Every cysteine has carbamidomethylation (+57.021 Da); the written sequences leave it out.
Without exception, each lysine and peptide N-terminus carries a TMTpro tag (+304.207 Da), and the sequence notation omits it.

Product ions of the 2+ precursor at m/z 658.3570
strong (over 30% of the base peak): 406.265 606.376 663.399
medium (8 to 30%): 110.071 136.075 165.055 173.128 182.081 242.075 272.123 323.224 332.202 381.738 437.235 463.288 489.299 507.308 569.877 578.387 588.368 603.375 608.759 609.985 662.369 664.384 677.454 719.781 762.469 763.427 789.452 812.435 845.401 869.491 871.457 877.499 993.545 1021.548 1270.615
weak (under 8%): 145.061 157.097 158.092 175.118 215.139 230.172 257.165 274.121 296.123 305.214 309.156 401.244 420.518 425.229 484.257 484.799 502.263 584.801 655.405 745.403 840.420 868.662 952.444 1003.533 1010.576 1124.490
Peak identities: imm Y = 136.075, int. GS = 145.061, int. VG = 157.097, y1+ = 182.081, int. GVD = 272.123, whole tag = 305.214, b1+ = 406.265, b2-H2O+ = 489.299, b2+ = 507.308, a3+ = 578.387, b3-H2O+ = 588.368, b3+ = 606.376, b4+ = 663.399, b5+ = 762.469, b6+ = 877.499, b8-H2O+ = 1003.533, b8+ = 1021.548
Proposed sequence: TTVGVDGSLY
Confidence: 0.99
Modified residues: only the fixed ones | Calculated mass: 1314.6992 Da | Precursor mass error: +0.2 ppm | Intensity explained: 46% | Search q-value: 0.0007 | Source protein: Hexokinase-1 (HK1, P19367) | Protein positions: 408-417 | Protein's organism: Homo sapiens | Precursor neutral mass: 1314.699 Da | Peptide ends: one end was not made by the enzyme

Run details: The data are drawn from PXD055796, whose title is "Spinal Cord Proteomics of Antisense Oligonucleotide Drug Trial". The sample analysed here came from Homo sapiens. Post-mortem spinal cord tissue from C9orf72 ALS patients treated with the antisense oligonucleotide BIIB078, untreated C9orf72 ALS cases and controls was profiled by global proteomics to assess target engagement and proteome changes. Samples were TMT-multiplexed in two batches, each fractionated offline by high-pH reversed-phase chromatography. Experimental condition: run type: fraction series; material: spinal cord tissue; extract: high-pH reversed-phase peptide fraction; fraction: 62. Peptides were produced with trypsin as the protease. Precursors were fragmented using HCD; instrument: Orbitrap Astral.